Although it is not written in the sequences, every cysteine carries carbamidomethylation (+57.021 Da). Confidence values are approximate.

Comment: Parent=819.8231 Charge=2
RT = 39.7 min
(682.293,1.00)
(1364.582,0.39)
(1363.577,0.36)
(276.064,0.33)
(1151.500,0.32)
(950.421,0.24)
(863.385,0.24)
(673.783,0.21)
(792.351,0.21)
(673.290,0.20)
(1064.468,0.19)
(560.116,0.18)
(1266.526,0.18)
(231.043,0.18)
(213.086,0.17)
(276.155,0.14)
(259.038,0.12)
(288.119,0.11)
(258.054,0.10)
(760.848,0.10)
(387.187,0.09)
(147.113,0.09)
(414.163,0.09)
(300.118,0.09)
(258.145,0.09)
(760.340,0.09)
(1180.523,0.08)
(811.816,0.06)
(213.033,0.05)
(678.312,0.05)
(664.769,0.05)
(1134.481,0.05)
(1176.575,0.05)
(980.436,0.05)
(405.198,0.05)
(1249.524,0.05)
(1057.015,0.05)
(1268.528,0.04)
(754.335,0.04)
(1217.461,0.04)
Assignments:
y1 147.113
internal-N[Deamidated]P 213.086
b2-H2O 258.054
y2-H2O 258.145
b2-NH3 259.038
b2 276.064
y2 276.155
internal-PDS 300.118
y3-H2O 387.187
y3 405.198
internal-PDSN 414.163
y12-H2O^2 673.290
y12-NH3^2 673.783
y5 678.312
y12^2 682.293
y6 792.351
y7 863.385
y8 950.421
y9 1064.468
y10-NH3 1134.481
y10 1151.500
y11 1266.526
y12 1363.577
y12 isotope 1364.582
Peptide: CN[Deamidated]PDSNSANCLEEK - 0.99
Molecular formula: C62H99N19O29S2
Precursor mass error: +1.2 ppm
Intensity explained: 80%
Protein: Serglycin (SRGN, P10124)
Residues: 40-53
Species: Homo sapiens
Stretches of unproven order: C1-N2, C10-L11

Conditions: This one is from Homo sapiens. Sample details: strain: NB4; material: cells; medium: RPMI-1640; method: label-free nanoLC-MS/MS, Q Exactive, Top10 HCD. Proteolytic enzyme: trypsin. Fragmented by HCD.